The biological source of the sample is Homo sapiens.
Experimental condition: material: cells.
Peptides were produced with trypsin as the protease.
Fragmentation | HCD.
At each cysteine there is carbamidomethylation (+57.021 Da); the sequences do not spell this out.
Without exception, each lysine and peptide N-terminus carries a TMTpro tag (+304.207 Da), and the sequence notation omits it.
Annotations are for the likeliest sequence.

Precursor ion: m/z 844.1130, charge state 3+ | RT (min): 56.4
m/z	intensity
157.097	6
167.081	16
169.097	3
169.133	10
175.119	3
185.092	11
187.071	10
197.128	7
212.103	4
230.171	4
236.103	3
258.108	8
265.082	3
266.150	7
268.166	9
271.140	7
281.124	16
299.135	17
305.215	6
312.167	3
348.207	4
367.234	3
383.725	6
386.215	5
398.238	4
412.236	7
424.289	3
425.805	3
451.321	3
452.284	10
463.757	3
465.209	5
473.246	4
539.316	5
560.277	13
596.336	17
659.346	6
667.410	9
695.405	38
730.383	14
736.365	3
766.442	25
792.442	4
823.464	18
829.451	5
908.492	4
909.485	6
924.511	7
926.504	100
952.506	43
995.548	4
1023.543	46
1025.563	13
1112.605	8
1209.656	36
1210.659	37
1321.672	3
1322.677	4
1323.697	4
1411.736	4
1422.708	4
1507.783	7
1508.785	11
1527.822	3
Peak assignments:
* 175.119 = y1
* 386.215 = y4
* 473.246 = y5
* 560.277 = y6
* 659.346 = y7
* 730.383 = y8
* 829.451 = y9
* 926.504 = y10
* 463.757 = y10(2+)
* 1112.605 = y12
* 1209.656 = y13
* 1323.697 = y14
* 1507.783 = y16
* 452.284 = b1
* 539.316 = b2
* 596.336 = b3
* 695.405 = b4
* 766.442 = b5
* 823.464 = b6
* 952.506 = b7
* 1023.543 = b8
* 1321.672 = b11
* 312.167 = y3-NH3
* 908.492 = y10-H2O
* 909.485 = y10-NH3
* 424.289 = a1
* 667.410 = a4
* 924.511 = a7
* 995.548 = a8
* 157.097 = GV internal
* 167.081 = PS-H2O internal
* 169.097 = AP internal
* 169.133 = VP-CO internal
* 185.092 = PS internal
* 187.071 = GE internal
* 197.128 = VP internal
* 212.103 = NP internal
* 258.108 = AGE internal
* 268.166 = PVA internal
* 281.124 = PSN-H2O internal
* 299.135 = PSN internal
* 367.234 = VPVA internal
* 305.215 = cleaved tag
* 1210.659 = y13+i
* 1322.677 = b11+i
* 1508.785 = y16+i
ID: FSGVAGEAPSNPSVPVAVSSGPGR (0.99)
Modified residues: only the fixed ones; Monoisotopic mass: 2529.3148 Da; Backbone bonds with an ion: 19 of 23; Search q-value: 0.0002; From protein: FH1/FH2 domain-containing protein 1 (FHOD1, Q9Y613); Species: Homo sapiens; Neutral mass: 2529.317 Da